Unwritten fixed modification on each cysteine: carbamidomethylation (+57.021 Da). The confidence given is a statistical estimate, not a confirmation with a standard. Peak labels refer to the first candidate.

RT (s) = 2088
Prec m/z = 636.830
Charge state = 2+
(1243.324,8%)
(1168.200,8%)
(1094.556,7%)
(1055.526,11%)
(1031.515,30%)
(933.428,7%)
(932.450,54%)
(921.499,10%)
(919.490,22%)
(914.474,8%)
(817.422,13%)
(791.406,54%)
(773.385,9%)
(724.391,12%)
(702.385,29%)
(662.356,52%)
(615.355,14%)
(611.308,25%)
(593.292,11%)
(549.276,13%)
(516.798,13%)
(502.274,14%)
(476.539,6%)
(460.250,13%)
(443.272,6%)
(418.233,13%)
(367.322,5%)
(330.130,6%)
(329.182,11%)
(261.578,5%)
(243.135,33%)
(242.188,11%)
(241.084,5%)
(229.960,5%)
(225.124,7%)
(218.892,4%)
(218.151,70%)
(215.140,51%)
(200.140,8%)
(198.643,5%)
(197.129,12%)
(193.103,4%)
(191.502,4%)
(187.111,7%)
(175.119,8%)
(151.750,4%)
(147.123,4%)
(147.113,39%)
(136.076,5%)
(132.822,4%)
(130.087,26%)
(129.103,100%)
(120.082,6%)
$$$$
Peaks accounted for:
147.113	y1+ +K
218.151	y2+ +A
418.233	y4+ +AE
549.276	y5+ +M
662.356	y6+ +L
791.406	y7+ +E
919.490	y8+ +K
460.250	y8++
516.798	y9++ +I
241.084	b2+ +(pyro)-QE
611.308	b5+ +IKE
724.391	b6+ +L
1055.526	b9+ +MAE
129.103	y1-H2O+
130.087	y1-NH3+
200.140	y2-H2O+
329.182	y3-H2O+
773.385	y7-H2O+
593.292	b5-H2O+
215.140	int(EI-CO)
225.124	int(EI-H2O)
242.188	int(IK)
243.135	int(EI)
502.274	int(KELM)
Best candidate: (pyro)-QEIKELMAEAK
Probability: 0.99
Chemical formula: C55H93N13O19S | Protein match: BTB/POZ domain-containing adapter for CUL3-mediated RhoA degradation protein 2 (TNFAIP1, Q13829) | Residues: 99-109 | Taxon: Homo sapiens | Observed mass: 1271.645 Da | Order not shown by the fragments: Q1-E2, A8-E9

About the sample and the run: The biological source of the sample is Homo sapiens. Cleaved with trypsin. The data were collected using HCD fragmentation.